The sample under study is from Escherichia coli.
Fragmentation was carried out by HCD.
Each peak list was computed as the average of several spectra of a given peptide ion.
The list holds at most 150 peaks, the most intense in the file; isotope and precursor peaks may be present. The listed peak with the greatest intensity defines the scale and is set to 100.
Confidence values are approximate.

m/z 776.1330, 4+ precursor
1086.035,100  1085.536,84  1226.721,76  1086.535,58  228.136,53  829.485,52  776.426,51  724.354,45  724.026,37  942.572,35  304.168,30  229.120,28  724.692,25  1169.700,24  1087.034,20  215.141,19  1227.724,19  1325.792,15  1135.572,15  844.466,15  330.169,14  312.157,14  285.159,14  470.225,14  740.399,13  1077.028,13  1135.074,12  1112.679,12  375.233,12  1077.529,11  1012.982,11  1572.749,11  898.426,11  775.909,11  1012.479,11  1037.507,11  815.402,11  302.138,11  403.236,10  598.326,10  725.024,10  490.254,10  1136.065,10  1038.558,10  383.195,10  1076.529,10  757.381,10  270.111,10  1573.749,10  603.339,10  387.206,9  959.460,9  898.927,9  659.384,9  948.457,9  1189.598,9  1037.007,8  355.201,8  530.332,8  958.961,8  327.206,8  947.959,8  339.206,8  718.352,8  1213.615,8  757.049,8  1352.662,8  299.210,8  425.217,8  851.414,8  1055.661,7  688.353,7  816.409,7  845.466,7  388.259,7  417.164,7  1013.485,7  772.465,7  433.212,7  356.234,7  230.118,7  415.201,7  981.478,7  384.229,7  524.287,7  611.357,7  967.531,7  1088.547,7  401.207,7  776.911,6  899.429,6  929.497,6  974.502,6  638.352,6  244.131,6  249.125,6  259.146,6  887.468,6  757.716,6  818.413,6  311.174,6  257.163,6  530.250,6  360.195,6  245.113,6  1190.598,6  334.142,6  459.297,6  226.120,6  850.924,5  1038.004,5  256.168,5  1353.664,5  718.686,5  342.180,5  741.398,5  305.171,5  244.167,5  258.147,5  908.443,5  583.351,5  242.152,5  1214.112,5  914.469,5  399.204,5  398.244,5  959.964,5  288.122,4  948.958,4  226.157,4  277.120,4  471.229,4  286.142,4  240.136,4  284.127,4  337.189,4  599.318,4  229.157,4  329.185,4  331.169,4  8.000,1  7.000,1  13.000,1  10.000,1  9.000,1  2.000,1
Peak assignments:
| m/z | ion |
|---|---|
| 229.120 | b2 |
| 256.168 | internal GVV |
| 258.147 | y2-18 |
| 270.111 | internal DTA-18 |
| 284.127 | internal TAE-18 |
| 288.122 | internal DTA |
| 302.138 | internal TAE |
| 304.168 | internal FGV |
| 305.171 | internal FGV isotope |
| 312.157 | b3-18 |
| 330.169 | b3 |
| 331.169 | b3 isotope |
| 334.142 | internal EFG |
| 355.201 | internal PGVT |
| 383.195 | b4-18 |
| 401.207 | b4 |
| 403.236 | internal FGVV |
| 417.164 | internal DTAE |
| 433.212 | internal EFGV |
| 470.225 | internal PGVTD |
| 471.229 | internal PGVTD isotope |
| 490.254 | y4 |
| 530.250 | b5 |
| 598.326 | internal PGVTDK |
| 603.339 | y5 |
| 724.026 | y19^3+ |
| 724.354 | y19^3+ isotope |
| 724.692 | y19^3+ 2nd isotope |
| 725.024 | y19^3+ 3rd isotope |
| 740.399 | y6 |
| 741.398 | y6 isotope |
| 757.049 | y20^3+ |
| 757.381 | y20^3+ isotope |
| 757.716 | y20^3+ 2nd isotope |
| 815.402 | b8-18 |
| 816.409 | b8-18 isotope |
| 850.924 | y14^2+ |
| 851.414 | y14^2+ isotope |
| 887.468 | y7 |
| 908.443 | y15^2+ |
| 914.469 | b9-18 |
| 958.961 | y16^2+ |
| 959.460 | y16^2+ isotope |
| 959.964 | y16^2+ 2nd isotope |
| 974.502 | y8 |
| 1037.007 | y18^2+ |
| 1037.507 | y18^2+ isotope |
| 1038.004 | y18^2+ 2nd isotope |
| 1076.529 | y19-18^2+ |
| 1077.028 | y19-18^2+ isotope |
| 1077.529 | y19-18^2+ 2nd isotope |
| 1085.536 | y19^2+ |
| 1086.035 | y19^2+ isotope |
| 1086.535 | y19^2+ 2nd isotope |
| 1087.034 | y19^2+ 3rd isotope |
| 1088.547 | y9 |
| 1135.074 | y20^2+ |
| 1135.572 | y20^2+ isotope |
| 1136.065 | y20^2+ 2nd isotope |
| 1189.598 | y10 |
| 1190.598 | y10 isotope |
| 1352.662 | y11 |
| 1353.664 | y11 isotope |
| 1572.749 | y13 |
| 1573.749 | y13 isotope |
Match: LDTAEFGVVPGVTDKGYYTNSFHLDVEK - almost certain, 99%
PTMs: none
Elemental formula: C141H209N33O46
Theoretical neutral mass: 3100.5029 Da
Bond coverage: 19 of 27
Protein's organism: Escherichia coli